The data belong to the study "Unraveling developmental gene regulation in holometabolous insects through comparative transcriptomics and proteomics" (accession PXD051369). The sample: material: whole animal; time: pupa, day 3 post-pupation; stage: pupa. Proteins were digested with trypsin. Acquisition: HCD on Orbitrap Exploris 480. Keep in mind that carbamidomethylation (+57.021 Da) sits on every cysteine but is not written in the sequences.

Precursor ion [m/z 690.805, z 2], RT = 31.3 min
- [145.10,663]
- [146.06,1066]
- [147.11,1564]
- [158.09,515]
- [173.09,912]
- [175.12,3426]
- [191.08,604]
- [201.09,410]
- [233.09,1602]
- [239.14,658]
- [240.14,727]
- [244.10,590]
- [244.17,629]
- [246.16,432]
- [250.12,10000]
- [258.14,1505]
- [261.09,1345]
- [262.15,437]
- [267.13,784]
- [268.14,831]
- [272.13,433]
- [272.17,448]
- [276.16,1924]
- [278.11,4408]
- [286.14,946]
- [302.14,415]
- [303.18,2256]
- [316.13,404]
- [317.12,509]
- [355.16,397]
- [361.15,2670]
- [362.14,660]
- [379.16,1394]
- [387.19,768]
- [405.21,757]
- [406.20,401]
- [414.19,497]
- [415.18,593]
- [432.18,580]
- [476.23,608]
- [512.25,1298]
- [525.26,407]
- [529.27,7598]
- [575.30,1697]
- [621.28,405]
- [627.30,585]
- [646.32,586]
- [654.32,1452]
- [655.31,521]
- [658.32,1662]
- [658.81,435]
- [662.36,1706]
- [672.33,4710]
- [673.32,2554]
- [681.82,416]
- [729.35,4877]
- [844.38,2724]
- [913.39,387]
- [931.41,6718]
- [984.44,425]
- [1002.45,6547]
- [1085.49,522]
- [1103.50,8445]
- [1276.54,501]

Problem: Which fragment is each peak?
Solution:
* 175.12 = y1 +R
* 303.18 = y2 +Q
* 529.27 = y4 +PE
* 658.32 = y5 +E
* 729.35 = y6 +A
* 844.38 = y7 +D
* 931.41 = y8 +S
* 1002.45 = y9 +A
* 1103.50 = y10 +T
* 278.11 = b2 +NY
* 379.16 = b3 +T
* 158.09 = y1-NH3
* 512.25 = y4-NH3
* 984.44 = y9-H2O
* 1085.49 = y10-H2O
* 261.09 = b2-NH3
* 361.15 = b3-H2O
* 362.14 = b3-NH3
* 250.12 = a2
* 145.10 = internal TA-CO
* 173.09 = internal TA
* 201.09 = internal AE
* 355.16 = internal PEQ

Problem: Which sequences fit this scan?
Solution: NYTASDAEPEQR 99%

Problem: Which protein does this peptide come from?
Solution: tyrosinase (A0A8R2R5Q3), residues 184 to 195; the same sequence is also encoded elsewhere (other genes: 1).

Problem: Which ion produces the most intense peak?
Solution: The ion at m/z 250.12 is a2, corresponding to the first 2 residues (NY), charge 1+, minus CO.

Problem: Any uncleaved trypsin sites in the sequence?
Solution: None were missed.

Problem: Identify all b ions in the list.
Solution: b2 and b3.